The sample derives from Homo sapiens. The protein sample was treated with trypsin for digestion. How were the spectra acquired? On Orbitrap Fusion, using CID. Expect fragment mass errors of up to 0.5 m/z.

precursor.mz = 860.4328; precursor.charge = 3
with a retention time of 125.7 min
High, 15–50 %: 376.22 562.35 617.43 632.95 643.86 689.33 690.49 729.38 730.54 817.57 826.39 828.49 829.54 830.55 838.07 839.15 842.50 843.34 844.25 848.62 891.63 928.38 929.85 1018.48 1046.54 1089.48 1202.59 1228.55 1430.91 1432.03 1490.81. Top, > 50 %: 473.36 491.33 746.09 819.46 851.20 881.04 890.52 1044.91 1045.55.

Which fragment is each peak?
{"376.22": "y1", "473.36": "y2-18", "491.33": "y2", "562.35": "y3", "632.95": "b9^2", "689.33": "b10^2", "690.49": "y4", "729.38": "b5", "746.09": "b11^2", "819.46": "y5", "830.55": "b6", "881.04": "b14^2", "890.52": "y6", "891.63": "y6 iso1", "1018.48": "y7", "1044.91": "b17^2", "1089.48": "y8", "1202.59": "y9", "1490.81": "b11"}

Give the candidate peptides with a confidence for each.
1) [+229.1629]-EVAEATC[+57.0215]NC[+57.0215]LLAQAEQADK[+229.1629] | near certain

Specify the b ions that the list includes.
b5, b6, b9, b10, b11, b14 and b17.

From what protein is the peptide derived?
Protein lin-54 homolog (LIN54, Q6MZP7), residues 692 to 710.